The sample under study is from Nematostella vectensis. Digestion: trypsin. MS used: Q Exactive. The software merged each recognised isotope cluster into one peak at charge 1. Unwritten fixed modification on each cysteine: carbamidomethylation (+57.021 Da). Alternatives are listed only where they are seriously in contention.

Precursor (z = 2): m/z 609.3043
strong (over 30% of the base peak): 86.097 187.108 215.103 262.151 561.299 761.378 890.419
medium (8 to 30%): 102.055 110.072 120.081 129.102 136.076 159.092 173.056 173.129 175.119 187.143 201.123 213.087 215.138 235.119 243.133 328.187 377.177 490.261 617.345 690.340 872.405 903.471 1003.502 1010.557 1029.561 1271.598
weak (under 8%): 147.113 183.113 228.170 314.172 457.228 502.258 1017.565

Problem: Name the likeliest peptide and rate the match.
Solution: DVIEAEAIDSR
Confidence: 0.99
Not ruled out: none in contention

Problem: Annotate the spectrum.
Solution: imm L/I = 86.097, imm E = 102.055, y1 = 175.119, a2 = 187.108, b2 = 215.103, internal IE-CO = 215.138, internal IE = 243.133, y2 = 262.151, internal IEA = 314.172, b3 = 328.187, y3 = 377.177, b4 = 457.228, y4 = 490.261, y9++ = 502.258, y5 = 561.299, y6 = 690.340, y7 = 761.378, y8-H2O = 872.405, y8 = 890.419, y9 = 1003.502

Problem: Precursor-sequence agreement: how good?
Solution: The m/z calculates to 609.3040, so the error is +0.4 ppm.

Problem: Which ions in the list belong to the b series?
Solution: b2, b3 and b4.

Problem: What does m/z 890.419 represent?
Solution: The identity of the m/z 890.419 peak is y8: the last 8 residues (EAEAIDSR), charge 1+.